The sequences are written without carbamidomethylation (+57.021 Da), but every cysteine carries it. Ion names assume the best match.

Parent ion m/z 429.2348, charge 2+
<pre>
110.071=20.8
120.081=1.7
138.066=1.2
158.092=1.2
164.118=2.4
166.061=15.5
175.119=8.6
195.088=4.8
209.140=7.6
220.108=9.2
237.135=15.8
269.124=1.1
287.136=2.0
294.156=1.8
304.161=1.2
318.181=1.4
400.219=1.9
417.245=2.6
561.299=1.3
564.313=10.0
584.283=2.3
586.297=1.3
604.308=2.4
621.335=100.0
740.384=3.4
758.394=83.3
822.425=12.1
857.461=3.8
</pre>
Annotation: 175.119: y1 +R | 304.161: y2 +E | 417.245: y3 +L | 564.313: y4 +F | 621.335: y5 +G | 758.394: y6 +H | 237.135: b2 +VH | 294.156: b3 +G | 158.092: y1-NH3 | 287.136: y2-NH3 | 400.219: y3-NH3 | 604.308: y5-NH3 | 740.384: y6-H2O | 209.140: a2 | 857.461: precursor | 195.088: internal-HG | 318.181: internal-GFL | 110.071: Imm-H | 120.081: Imm-F
Suggested sequence: VHGFLER (confident, 99%)
Modifications: none; Elemental formula: C39H60N12O10; Cleavages seen: 6 of 6; Precursor neutral mass: 856.455 Da; Residues whose order the peaks leave open: none

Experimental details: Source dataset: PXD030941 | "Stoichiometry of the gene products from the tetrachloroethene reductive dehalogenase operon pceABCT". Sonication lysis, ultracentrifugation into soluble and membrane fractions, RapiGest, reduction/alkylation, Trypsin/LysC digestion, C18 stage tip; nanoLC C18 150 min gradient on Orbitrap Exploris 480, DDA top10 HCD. enzyme=trypsin. What were the spectra measured on? Orbitrap Exploris 480.